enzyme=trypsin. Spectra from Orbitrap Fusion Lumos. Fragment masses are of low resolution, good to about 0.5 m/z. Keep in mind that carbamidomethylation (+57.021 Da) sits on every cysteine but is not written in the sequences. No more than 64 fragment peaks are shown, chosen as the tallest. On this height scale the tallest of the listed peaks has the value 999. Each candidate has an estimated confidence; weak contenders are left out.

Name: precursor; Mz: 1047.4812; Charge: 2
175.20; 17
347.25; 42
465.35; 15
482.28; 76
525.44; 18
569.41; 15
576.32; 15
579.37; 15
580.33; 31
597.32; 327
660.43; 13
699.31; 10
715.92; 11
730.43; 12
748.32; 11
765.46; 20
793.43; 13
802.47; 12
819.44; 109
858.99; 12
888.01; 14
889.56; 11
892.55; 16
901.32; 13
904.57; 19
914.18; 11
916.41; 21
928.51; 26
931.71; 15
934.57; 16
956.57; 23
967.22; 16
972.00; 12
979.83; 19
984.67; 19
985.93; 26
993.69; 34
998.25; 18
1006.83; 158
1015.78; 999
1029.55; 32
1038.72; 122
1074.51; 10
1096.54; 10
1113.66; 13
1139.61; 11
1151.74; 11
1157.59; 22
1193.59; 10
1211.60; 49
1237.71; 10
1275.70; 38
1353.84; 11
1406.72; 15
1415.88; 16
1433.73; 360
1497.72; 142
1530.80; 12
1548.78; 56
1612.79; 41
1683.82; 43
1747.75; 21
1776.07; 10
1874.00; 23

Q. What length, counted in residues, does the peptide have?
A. It contains 19 residues.

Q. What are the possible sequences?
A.
* RPLDDPVYGM[Oxidation]DAATNDATR	99%

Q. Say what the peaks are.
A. 175.20 (y1), 347.25 (y3), 482.28 (b4), 576.32 (y5), 580.33 (b5-NH3), 597.32 (b5), 765.46 (a7), 819.44 (y8), 916.41 (y9-H2O), 928.51 (a8), 956.57 (b8), 1038.72 (p-H2O²⁺), 1275.70 (b11), 1497.72 (y14), 1612.79 (y15), 1747.75 (b16)

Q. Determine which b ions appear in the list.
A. b4, b5, b8, b11 and b16.

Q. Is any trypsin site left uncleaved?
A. None.